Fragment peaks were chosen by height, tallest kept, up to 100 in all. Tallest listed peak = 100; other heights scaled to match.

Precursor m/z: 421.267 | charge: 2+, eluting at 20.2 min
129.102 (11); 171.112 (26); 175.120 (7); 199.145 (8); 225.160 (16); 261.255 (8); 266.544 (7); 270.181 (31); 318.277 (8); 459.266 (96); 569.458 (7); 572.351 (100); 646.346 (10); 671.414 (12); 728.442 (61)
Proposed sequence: IGVLGAVGR - 0.99
PTMs: none
Calculated mass: 840.5181 Da
Intensity explained: 82%
Bond coverage: 5 of 8
Protein: Ferredoxin (CPZ25_017175, A0A4V1GME3)
Residues: 166-174
Species: Eubacterium maltosivorans
Peaks accounted for: b2 171.112, y1 175.120, b3 270.181, y5 459.266, y6 572.351, y7 671.414, y8 728.442

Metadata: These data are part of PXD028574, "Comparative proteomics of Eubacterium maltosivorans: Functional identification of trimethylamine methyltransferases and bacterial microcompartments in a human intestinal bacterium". The sample was obtained from Eubacterium maltosivorans. Conditions of this sample: material: cells; medium: basal medium with 2.5 g/L peptone and 2.5 g/L yeast extract; time: late exponential phase. enzyme=trypsin. The instrument was Orbitrap Exploris 480, and the fragmentation method was HCD.